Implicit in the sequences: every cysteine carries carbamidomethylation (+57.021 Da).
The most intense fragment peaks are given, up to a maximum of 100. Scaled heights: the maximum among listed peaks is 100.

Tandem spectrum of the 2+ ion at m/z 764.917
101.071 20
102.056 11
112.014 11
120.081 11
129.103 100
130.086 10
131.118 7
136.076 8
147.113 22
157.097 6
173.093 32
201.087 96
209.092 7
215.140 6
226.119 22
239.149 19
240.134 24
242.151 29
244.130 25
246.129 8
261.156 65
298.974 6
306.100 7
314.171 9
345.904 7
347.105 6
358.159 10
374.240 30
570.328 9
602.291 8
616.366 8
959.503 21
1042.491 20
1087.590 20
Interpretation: AEIQKEVDEILNK
P(correct): 99%
Mods: none
Formula: C66H113N17O24
Theoretical neutral mass: 1527.8144 Da
Intensity explained: 74%
Cleavages seen: 8 of 12
Source protein: Serine hydroxymethyltransferase (glyA, S6A353)
Measured neutral mass: 1527.819 Da
Stretches of unproven order: A1-E2, E6-D8, E9-I10
What each peak is: 147.113 is y1; 261.156 is y2; 374.240 is y3; 616.366 is y5; 959.503 is y8; 1087.590 is y9; 201.087 is b2; 314.171 is b3; 570.328 is b5; 129.103 is y1-H2O; 130.086 is y1-NH3; 244.130 is y2-NH3; 173.093 is a2; 242.151 is int(IQ); 358.159 is int(DEI); 101.071 is immonium Q; 102.056 is immonium E

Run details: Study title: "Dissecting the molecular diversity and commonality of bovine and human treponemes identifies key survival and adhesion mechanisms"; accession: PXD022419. Proteolysis was carried out with trypsin. The instrument was Q Exactive.